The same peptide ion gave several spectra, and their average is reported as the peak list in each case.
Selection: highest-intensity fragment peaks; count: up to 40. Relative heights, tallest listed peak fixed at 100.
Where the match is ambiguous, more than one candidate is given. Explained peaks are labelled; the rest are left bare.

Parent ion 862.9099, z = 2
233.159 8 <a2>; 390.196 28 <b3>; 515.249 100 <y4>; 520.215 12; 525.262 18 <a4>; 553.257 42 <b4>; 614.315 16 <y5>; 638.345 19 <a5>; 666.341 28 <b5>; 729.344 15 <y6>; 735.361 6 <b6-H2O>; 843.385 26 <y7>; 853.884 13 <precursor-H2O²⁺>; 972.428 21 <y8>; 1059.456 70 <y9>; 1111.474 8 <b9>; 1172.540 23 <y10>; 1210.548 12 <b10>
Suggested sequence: LFEYISENDVPNER, 0.99
Chemical formula: C76H113N19O27 | Calculated monoisotopic mass: 1723.8053 Da | Explained intensity: 97% | Backbone bonds with an ion: 8 of 13

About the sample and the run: This one is from Zea mays. Fragmentation type: CID.